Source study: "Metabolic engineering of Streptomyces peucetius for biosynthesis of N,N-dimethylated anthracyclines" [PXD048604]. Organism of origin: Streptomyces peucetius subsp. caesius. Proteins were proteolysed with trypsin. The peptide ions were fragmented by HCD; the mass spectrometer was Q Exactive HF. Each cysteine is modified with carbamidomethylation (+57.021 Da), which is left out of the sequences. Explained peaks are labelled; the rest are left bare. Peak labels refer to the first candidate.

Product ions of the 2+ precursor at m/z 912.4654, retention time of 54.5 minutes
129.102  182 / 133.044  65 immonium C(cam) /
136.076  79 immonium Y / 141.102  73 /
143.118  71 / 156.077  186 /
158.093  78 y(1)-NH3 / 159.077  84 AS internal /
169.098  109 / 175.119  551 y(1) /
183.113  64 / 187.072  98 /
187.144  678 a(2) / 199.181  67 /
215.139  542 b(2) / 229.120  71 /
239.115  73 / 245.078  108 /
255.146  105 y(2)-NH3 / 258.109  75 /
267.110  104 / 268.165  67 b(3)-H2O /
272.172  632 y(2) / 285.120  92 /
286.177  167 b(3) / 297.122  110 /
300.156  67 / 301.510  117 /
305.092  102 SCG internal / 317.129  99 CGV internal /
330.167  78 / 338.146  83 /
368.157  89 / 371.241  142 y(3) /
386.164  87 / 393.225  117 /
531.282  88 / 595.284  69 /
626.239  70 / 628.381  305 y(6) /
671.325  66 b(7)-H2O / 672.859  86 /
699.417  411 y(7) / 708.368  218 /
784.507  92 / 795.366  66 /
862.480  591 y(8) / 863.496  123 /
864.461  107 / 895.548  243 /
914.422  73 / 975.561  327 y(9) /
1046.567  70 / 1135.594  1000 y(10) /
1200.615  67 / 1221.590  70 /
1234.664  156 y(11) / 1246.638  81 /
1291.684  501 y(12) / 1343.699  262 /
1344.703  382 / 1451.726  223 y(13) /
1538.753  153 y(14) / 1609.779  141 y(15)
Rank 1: TLASCGVCLYAGSLVPR, 0.99
Mods: only the fixed ones | Precursor error: +5.1 ppm | Share of listed intensity explained: 63% | Residues the ladder does not order: T1-L2, G12-L14